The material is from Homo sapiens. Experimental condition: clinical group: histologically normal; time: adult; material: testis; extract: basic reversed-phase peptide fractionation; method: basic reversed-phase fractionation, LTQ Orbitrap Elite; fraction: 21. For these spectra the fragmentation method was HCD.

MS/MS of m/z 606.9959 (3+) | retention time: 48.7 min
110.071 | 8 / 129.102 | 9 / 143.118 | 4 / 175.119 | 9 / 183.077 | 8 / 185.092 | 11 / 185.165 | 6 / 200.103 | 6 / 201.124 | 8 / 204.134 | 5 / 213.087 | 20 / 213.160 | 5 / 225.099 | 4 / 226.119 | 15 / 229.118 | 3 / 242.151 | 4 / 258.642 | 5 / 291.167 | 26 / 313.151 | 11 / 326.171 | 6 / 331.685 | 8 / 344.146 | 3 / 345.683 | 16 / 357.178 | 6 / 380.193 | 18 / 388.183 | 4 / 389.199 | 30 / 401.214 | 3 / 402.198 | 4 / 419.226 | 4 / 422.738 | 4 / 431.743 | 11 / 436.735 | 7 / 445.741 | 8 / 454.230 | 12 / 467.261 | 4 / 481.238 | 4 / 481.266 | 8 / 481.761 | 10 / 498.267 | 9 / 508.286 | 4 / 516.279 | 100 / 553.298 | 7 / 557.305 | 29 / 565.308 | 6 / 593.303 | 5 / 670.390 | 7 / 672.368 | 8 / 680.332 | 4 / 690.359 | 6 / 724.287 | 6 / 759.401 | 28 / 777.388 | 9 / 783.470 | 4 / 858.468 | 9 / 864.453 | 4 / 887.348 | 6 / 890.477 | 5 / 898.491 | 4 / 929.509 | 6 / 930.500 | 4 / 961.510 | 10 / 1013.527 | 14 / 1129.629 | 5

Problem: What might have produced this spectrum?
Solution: PDIQVHSLAVSGVPQSGK (prob. 99%)

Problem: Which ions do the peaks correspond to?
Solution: 516.28 y5, 389.20 b7++, 759.40 y8, 291.17 y3, 213.09 b2, 380.19 b7-H2O++, 345.68 b6++, 226.12 PQ internal, 454.23 b4, 185.09 a2, 313.15 PQS internal, 961.51 b9, 498.27 y5-H2O, 129.10 y1-H2O, 777.39 b7, 858.47 y9, 672.37 y7, 445.74 b8++, 110.07 immonium H, 201.12 SL internal, 553.30 b5, 436.74 b8-H2O++, 326.17 b3, 690.36 b6, 929.51 y10, 357.18 DIQ internal, 204.13 y2, 1129.63 y12, 890.48 b8, 258.64 y5++, 419.23 y4, 402.20 y4-NH3, 242.15 IQ internal, 225.10 HS internal, 229.12 DI internal, 401.21 y4-H2O

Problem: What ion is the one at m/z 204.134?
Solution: The signal at m/z 204.134 corresponds to y2, namely the last 2 residues (GK), charge 1+.

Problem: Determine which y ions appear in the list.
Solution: y2, y3, y4, y5, y7, y8, y9, y10 and y12.

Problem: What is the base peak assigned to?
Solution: m/z 516.279 represents y5, namely the last 5 residues (PQSGK), charge 1+.

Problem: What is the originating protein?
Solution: Transketolase-like protein 1 (TKTL1, P51854), residues 554 to 571.